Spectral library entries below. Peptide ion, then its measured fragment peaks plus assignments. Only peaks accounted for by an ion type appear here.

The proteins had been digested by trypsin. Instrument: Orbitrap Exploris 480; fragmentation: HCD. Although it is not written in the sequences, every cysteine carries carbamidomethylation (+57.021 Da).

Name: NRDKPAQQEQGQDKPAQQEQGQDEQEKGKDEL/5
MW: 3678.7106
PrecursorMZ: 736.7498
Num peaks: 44
101.071 9 imm(Q)
102.055 8 imm(E)
243.135 7 y2-H2O+
397.203 8 b7-NH3++
461.235 5 b8-NH3++
469.741 6 b8++
473.749 5 y8++
514.272 6 b4+
534.265 17 b9++
538.267 18 y9++
561.288 9 y5+
574.282 5 b15+++
597.966 6 b16+++
598.296 15 b10++
640.648 5 b17+++
640.983 9 b17+++ iso1
682.351 7 b6+
683.339 7 b18+++
686.319 21 y18+++
688.318 9 y12++
689.393 6 y6+
690.834 7 b12++
726.349 13 b19+++
733.153 21 precursor-H2O^5
733.351 59 precursor-NH3^5
733.551 100 precursor-NH3^5 iso1
733.750 83 precursor-NH3^5 iso2
733.951 63 precursor-NH3^5 iso3
748.348 19 b13++
752.353 5 y13++
769.036 8 b20+++
810.417 7 b7+
812.398 18 b14++
816.877 7 y14++
818.428 6 y7+
829.056 10 y22+++
830.736 7 b22+++
869.073 18 b23+++
871.734 9 y23+++
872.397 14 y15-NH3++
880.903 6 y15++
912.096 6 b24+++
914.745 5 y24+++
1028.976 20 y18++
ID confidence: 0.99